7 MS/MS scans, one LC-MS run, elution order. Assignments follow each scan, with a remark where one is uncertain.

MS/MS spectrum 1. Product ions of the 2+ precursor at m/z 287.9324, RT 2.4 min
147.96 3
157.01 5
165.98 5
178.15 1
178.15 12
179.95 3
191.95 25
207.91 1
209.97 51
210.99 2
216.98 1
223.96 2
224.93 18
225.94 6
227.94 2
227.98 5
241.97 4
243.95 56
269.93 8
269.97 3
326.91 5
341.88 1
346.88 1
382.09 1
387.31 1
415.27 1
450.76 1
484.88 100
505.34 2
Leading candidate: unidentified

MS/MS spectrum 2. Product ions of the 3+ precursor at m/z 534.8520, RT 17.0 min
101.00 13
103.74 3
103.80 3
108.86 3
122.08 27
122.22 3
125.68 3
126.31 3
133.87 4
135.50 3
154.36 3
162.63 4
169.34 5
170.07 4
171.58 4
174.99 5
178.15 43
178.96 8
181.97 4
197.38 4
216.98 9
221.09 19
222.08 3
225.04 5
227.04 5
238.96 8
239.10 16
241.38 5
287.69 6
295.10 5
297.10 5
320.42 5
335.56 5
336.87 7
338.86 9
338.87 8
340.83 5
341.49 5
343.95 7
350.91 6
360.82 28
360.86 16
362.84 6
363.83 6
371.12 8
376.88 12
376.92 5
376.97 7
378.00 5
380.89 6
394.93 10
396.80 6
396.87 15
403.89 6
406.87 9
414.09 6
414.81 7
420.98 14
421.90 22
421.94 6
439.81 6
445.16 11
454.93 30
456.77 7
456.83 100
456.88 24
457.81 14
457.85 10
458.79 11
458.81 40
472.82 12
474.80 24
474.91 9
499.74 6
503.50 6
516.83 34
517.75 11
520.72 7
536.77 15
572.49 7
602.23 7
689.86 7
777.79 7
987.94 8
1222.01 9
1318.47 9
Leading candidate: not identified

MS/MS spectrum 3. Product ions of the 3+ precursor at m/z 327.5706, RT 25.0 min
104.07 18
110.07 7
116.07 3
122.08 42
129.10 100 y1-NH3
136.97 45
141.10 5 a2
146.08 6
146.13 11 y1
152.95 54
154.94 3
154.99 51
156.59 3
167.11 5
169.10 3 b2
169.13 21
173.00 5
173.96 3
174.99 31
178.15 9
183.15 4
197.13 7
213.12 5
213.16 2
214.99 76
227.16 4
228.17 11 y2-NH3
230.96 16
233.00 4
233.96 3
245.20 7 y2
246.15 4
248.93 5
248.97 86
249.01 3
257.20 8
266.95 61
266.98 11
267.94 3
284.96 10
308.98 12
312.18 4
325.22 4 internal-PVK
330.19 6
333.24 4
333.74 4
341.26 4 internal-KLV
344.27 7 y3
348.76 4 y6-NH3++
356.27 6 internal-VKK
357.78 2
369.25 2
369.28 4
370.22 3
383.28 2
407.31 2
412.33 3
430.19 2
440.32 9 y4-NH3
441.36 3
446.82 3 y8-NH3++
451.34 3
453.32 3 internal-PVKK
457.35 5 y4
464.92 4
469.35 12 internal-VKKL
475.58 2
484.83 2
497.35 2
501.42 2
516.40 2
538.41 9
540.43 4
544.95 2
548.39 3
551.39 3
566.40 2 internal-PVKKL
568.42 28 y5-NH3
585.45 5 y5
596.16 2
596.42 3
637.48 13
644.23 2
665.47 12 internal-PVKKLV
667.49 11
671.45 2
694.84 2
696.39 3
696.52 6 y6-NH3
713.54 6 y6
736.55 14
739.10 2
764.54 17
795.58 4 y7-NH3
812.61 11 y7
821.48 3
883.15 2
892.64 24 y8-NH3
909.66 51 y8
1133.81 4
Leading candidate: APVKKLVVK-(amid)
Match probability: 99%
Protein match: Large ribosomal subunit protein eL22 (RPL22, P35268)
Location: 2-10
Taxon: Homo sapiens
Order not shown by the fragments: none

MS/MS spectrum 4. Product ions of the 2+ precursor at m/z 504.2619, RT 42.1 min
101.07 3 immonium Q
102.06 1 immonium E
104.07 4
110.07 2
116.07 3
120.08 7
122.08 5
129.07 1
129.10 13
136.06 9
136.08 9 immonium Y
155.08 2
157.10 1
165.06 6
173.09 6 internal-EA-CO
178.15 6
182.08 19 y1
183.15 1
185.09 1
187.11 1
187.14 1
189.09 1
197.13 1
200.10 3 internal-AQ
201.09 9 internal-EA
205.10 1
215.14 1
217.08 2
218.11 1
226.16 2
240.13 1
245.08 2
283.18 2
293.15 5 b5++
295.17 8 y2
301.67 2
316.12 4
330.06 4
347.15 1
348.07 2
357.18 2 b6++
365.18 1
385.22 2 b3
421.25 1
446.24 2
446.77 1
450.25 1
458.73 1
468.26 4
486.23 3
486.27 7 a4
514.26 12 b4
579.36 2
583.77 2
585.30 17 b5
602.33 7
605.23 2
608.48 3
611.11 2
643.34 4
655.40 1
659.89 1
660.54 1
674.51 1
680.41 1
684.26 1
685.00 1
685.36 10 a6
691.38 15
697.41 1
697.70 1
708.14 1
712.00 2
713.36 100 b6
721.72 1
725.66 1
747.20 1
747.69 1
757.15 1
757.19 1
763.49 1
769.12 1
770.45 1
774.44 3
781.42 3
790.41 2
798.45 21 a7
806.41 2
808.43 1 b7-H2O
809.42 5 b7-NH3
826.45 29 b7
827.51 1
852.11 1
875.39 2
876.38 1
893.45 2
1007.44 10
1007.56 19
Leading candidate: REVEAQIY
Match probability: 85%
Protein match: Metaxin-3 (MTX3, Q5HYI7)
Location: 163-170
Taxon: Homo sapiens
Order not shown by the fragments: R1-V3

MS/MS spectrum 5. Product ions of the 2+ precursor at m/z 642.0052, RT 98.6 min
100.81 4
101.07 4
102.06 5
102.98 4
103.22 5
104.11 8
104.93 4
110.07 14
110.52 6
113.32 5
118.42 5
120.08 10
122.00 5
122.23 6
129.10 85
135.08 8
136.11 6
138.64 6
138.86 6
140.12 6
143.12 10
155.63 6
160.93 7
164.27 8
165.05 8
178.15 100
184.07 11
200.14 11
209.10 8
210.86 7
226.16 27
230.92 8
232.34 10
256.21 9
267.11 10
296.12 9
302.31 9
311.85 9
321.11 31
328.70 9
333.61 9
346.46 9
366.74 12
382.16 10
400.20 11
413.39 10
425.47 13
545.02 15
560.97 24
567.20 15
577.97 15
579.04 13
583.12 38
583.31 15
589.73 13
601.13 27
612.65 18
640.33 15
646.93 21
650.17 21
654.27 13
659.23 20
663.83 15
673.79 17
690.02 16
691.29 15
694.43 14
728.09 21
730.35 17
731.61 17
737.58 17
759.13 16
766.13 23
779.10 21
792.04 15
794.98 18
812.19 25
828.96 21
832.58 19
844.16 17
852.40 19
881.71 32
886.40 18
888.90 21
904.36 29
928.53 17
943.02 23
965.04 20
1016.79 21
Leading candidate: no peptide assigned

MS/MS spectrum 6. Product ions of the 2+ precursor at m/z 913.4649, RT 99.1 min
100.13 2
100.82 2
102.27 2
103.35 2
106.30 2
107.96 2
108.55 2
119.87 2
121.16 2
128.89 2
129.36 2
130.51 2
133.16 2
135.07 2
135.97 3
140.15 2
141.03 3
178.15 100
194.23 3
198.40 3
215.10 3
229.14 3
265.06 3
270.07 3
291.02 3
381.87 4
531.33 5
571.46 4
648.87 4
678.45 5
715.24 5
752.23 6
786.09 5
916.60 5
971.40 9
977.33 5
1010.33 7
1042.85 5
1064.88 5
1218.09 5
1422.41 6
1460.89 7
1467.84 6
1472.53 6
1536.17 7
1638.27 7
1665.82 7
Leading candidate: unknown

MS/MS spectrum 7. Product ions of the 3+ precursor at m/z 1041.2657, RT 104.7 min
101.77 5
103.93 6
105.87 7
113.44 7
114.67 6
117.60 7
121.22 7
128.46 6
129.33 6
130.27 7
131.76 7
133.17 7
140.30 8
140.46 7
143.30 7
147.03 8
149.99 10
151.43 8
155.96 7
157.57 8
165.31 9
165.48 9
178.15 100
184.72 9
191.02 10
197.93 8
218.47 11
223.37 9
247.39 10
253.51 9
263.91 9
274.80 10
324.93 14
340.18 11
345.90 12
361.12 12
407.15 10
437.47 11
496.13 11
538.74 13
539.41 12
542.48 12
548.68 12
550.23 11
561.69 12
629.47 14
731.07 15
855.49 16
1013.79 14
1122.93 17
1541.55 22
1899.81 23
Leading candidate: no peptide assigned

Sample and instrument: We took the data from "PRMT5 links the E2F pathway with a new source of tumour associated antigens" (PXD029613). The sample was prepared from Homo sapiens. No protease digestion was performed before the peptides were measured. Note that the instrument was Orbitrap Fusion Lumos.